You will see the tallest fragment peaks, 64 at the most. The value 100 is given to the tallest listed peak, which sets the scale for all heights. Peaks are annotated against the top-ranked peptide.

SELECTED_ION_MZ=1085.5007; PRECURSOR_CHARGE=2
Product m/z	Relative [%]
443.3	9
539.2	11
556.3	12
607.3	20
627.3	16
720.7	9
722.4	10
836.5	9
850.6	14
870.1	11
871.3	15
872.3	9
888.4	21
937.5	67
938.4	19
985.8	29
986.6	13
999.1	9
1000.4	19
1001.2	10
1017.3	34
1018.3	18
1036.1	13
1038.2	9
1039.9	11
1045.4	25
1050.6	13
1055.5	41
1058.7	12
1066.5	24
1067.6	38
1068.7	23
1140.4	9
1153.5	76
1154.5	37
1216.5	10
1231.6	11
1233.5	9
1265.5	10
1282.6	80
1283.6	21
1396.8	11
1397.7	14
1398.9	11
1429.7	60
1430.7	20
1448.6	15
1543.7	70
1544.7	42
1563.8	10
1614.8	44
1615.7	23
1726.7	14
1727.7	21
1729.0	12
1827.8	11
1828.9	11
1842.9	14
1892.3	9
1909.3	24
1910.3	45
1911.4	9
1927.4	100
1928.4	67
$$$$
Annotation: [(1282.6, "y(11)"), (1153.5, "y(10)"), (1543.7, "y(13)"), (937.5, "y(8)"), (1429.7, "y(12)"), (1614.8, "y(14)"), (1544.7, "y(13) 13C"), (1154.5, "y(10) 13C"), (1017.3, "b(9)"), (1066.5, "y(9)"), (1615.7, "y(14) 13C"), (888.4, "b(8)"), (1727.7, "y(15)"), (1283.6, "y(11) 13C"), (607.3, "y(5)"), (1430.7, "y(12) 13C"), (1000.4, "b(9)-NH3"), (938.4, "y(8) 13C"), (1018.3, "b(9) 13C"), (627.3, "b(6)"), (871.3, "b(8)-NH3"), (1448.6, "b(13)"), (1726.7, "b(15)"), (1842.9, "y(16)"), (556.3, "b(5)"), (539.2, "b(5)-NH3"), (1827.8, "b(16)"), (1828.9, "b(16) 13C"), (722.4, "y(6)"), (1563.8, "b(14)"), (1216.5, "b(11)-NH3"), (1265.5, "y(11)-NH3"), (872.3, "b(8)-NH3 13C"), (1233.5, "b(11)"), (443.3, "b(4)")]
Best hit: AQQDLANFESESQDYTVPK
P(correct): 99%
Modified residues: none | Formula: C93H140N24O36 | Error: +0.3 ppm | Backbone bonds with an ion: 13 of 18 | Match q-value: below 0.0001 | Neutral mass: 2168.987 Da | Order taken from the database: A1-Q3, S12-Q13, V17-K19

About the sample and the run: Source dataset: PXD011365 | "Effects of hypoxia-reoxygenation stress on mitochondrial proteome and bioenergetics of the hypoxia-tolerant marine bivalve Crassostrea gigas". organism=Magallana gigas. Enzyme: trypsin. Fragment masses are of low resolution, good to about 0.5 m/z.